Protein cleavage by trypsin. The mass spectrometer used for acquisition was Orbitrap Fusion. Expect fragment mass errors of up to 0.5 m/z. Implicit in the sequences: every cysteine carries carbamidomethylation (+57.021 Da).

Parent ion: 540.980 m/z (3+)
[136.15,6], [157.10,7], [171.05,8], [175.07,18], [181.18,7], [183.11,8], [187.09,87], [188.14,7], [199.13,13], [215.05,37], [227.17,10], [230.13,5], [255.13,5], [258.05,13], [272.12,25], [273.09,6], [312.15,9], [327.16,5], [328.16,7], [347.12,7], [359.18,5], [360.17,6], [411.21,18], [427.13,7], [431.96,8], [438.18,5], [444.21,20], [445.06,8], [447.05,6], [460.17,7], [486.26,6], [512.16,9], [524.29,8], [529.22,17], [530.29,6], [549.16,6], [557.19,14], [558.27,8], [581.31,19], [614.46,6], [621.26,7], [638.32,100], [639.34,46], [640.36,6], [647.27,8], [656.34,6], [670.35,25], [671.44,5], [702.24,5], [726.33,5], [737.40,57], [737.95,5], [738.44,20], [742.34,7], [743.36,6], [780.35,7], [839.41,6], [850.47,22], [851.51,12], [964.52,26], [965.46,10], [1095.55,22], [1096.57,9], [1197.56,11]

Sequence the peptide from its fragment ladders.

The neutral mass is 1619.918 Da for the 3+ precursor at m/z 540.980.

From a start of water plus a proton (19.018), the y ions read from the C-terminal end:
y1 175.07: +156.05 = R
y3 411.21: +236.14 = maybe H + V; order not shown
y4 524.29: +113.08 = L/I
y5 581.31: +57.02 = G
y6 638.32: +57.01 = G
y7 737.40: +99.08 = V
y8 850.47: +113.07 = L/I
y9 964.52: +114.05 = N
y10 1095.55: +131.03 = M
From: last y ion; to: whole peptide (MH+); difference: 525.38 = an unresolved gap

The b-ion series, read from the N-terminus, with a start of 1.007 (one proton):
b2 215.05: +214.04 = maybe D + V, or L/I + T; order not shown
b3 328.16: +113.11 = L/I

Across the two ladders, b 328.16 to the complement of y 1095.55: 198.22 = maybe P + T, or V + V; order not shown

That gives <gap 214.04>L<gap 198.22>MNLVGGL<gap 236.14>R; these steps do not settle the rest. Mass does not tell L from I, so L stands for either.

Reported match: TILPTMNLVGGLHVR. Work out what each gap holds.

TI weighs 214.132, for the gap of 214.04.
PT weighs 198.100, for the gap of 198.22.
HV weighs 236.127, for the gap of 236.14.
Whole peptide: calculated 1619.918 Da, measured 1619.918.

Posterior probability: 99%
Assigned peaks:
y1-H2O 157.10
y1 175.07
a2 187.09
b2 215.05
b3 328.16
y3 411.21
y4 524.29
y5 581.31
y6-NH3 621.26
y6 638.32
y6 iso1 639.34
y12 2+ 647.27
y7 737.40
y8 850.47
y8 iso1 851.51
y9 964.52
y9 iso1 965.46
y10 1095.55
y10 iso1 1096.57